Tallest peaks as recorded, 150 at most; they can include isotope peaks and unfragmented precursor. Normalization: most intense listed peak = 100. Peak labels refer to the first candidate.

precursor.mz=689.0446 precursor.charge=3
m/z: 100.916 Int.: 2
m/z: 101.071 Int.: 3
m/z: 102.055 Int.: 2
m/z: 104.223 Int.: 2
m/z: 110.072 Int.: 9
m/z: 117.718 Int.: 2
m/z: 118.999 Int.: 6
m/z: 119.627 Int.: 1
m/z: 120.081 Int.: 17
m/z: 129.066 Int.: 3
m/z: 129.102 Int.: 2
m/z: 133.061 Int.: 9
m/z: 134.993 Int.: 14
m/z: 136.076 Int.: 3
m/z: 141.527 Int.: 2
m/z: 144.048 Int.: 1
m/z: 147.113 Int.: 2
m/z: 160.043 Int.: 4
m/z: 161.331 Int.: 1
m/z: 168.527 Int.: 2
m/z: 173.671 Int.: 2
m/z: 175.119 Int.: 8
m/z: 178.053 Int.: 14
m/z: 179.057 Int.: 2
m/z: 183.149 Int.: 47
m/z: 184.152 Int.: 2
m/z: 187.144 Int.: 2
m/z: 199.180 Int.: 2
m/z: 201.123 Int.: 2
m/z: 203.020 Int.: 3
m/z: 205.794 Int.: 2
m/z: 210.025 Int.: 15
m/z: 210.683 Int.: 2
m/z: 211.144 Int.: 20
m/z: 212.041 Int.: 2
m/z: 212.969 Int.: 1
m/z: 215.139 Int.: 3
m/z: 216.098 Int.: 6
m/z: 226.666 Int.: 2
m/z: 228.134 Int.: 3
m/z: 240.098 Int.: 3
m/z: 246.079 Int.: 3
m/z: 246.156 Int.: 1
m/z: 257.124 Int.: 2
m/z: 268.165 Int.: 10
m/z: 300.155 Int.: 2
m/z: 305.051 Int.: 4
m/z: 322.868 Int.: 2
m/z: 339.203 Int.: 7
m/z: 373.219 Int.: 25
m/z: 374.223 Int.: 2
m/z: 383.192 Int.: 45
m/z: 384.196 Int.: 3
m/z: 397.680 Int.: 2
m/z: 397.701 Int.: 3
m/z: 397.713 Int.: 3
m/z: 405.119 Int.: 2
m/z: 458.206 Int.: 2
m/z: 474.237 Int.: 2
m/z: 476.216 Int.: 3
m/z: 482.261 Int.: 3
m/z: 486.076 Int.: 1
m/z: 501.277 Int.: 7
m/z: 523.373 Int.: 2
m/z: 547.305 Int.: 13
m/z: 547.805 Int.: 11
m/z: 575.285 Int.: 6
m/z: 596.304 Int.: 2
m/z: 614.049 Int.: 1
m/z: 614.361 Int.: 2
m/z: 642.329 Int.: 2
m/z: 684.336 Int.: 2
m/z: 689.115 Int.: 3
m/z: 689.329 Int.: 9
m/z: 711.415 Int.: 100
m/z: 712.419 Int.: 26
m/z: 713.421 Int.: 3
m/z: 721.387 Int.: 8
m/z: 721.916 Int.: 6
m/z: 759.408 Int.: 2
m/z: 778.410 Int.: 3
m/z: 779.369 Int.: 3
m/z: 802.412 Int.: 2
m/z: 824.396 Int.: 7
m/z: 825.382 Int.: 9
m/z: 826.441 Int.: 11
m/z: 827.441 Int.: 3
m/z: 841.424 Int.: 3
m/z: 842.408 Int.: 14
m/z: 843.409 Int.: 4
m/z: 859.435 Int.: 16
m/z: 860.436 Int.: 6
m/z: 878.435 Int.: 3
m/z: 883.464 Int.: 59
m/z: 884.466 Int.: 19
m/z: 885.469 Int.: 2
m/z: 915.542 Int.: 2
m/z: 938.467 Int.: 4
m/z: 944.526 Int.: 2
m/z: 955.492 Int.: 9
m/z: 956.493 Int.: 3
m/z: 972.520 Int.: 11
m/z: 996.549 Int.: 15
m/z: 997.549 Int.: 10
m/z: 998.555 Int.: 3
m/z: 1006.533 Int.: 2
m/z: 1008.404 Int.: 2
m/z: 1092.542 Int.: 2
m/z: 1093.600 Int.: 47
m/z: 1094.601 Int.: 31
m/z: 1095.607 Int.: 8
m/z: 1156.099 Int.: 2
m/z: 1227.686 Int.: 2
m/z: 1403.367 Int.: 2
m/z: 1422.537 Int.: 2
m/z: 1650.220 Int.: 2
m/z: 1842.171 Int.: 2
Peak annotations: 711.415 (y6) | 883.464 (y8) | 1093.600 (y10) | 183.149 (int IP-CO) | 383.192 (int PLGD) | 1094.601 (y10 isotope) | 712.419 (y6 isotope) | 373.219 (y3) | 211.144 (int IP) | 884.466 (y8 isotope) | 859.435 (b8) | 996.549 (y9) | 842.408 (b8-NH3) | 547.305 (y10^2+) | 972.520 (b9) | 547.805 (y10^2+ isotope) | 826.441 (y7) | 997.549 (y9 isotope) | 268.165 (int GIP) | 955.492 (b9-NH3) | 1095.607 (y10 2nd isotope) | 175.119 (y1) | 339.203 (int PLQ) | 501.277 (y4) | 575.285 (b5) | 216.098 (b2) | 860.436 (b8 isotope) | 843.409 (b8-NH3 isotope) | 827.441 (y7 isotope) | 956.493 (b9-NH3 isotope) | 713.421 (y6 2nd isotope) | 101.071 (imm. Q) | 998.555 (y9 2nd isotope) | 841.424 (b8-H2O) | 228.134 (int NL) | 384.196 (int PLGD isotope) | 476.216 (b4) | 474.237 (int NLM[Oxidation]V) | 944.526 (a9) | 885.469 (y8 2nd isotope) | 374.223 (y3 isotope) | 802.412 (b7) | 184.152 (int IP-CO isotope) | 614.361 (y5) | 458.206 (b4-H2O)
Best match: TNLM[Oxidation]VNLGIPLGDPLQPTR
Match probability: 0.99
Elemental formula: C90H153N25O28S | Error: +4.0 ppm | Protein match: Centromere protein C (CENPC, Q03188) | Position in protein: 808-826 | Protein's organism: Homo sapiens | Stretches of unproven order: T1-N2, L3-M4, N6-L7, P17-T18

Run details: Taxon: Homo sapiens. Sample conditions: strain: U2OS; material: cells; method: Q Exactive HF; fraction: F5. Proteolysis: trypsin. Fragmentation technique: HCD.